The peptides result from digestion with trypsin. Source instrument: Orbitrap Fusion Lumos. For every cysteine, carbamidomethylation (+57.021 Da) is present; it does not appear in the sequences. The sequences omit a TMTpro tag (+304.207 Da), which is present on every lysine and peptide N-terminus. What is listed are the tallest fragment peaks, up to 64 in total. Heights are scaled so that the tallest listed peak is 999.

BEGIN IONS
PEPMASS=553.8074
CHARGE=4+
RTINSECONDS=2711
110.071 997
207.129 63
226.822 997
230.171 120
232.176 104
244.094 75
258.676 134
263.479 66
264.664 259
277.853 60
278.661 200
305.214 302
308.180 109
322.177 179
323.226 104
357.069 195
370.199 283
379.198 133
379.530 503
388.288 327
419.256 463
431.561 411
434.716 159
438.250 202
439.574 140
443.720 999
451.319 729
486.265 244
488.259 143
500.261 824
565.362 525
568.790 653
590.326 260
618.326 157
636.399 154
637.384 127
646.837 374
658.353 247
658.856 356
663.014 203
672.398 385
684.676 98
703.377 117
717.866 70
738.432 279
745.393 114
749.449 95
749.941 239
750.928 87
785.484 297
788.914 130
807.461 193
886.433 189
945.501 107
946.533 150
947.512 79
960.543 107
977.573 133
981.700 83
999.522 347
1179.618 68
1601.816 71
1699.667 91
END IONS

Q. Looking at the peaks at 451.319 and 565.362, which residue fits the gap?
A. The observed gap, 114.043, agrees with the residue mass of asparagine (N), 114.043.

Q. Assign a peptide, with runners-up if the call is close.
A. GGHSGGEIHVGLGNANK - near certain, 99%

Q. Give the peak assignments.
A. 451.319 [y1]; 565.362 [y2]; 636.399 [y3]; 807.461 [y5]; 977.573 [y7]; 419.256 [b2]; 278.661 [b3++]; 322.177 [b4++]; 379.198 [b6++]; 886.433 [b7]; 443.720 [b7++]; 999.522 [b8]; 500.261 [b8++]; 568.790 [b9++]; 379.530 [b9+++]; 618.326 [b10++]; 646.837 [b11++]; 431.561 [b11+++]; 703.377 [b12++]; 488.259 [b13+++]; 788.914 [b14++]; 960.543 [y7-NH3]; 434.716 [b7-H2O++]; 244.094 [int GGE]; 110.071 [immonium H]; 305.214 [tag ion]

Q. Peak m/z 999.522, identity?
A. Identity of m/z 999.522: b8 - the first 8 residues (GGHSGGEI), charge 1+.

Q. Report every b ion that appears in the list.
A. b2, b3, b4, b6, b7, b8, b9, b10, b11, b12, b13 and b14.

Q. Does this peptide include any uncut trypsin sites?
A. None present.

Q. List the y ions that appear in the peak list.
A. y1, y2, y3, y5 and y7.